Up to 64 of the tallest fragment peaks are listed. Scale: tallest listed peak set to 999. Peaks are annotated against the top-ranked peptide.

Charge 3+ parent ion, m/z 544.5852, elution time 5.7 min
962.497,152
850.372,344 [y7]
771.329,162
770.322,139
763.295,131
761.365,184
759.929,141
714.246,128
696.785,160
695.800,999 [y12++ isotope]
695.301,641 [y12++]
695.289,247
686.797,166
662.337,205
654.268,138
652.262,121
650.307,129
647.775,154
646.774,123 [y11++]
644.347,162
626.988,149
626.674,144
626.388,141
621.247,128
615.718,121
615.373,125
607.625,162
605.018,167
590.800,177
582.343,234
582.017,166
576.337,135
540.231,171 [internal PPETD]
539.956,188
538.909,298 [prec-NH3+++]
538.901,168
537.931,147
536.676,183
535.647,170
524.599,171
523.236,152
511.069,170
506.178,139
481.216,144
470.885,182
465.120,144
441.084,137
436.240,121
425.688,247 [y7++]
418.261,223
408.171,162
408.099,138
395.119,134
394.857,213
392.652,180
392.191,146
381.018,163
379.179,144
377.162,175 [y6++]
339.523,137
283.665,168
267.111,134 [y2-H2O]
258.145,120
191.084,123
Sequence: KNPPETDPTEHTEH
Estimated confidence: 0.90
Runners-up: nothing close
Elemental formula: C68H102N20O27; Cleavages seen: 4 of 13; Protein: Carboxylesterase 1C (Ces1c, P23953); Protein positions: 540-553; Measured neutral mass: 1630.734 Da

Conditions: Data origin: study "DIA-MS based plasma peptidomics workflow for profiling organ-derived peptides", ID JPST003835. Material from Mus musculus was analysed. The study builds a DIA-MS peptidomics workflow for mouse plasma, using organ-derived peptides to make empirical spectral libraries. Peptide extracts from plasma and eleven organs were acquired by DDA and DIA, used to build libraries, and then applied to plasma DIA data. Recorded for this sample: material: liver; extract: endogenous peptide extract. Protease digestion: not performed. Data acquired on timsTOF HT.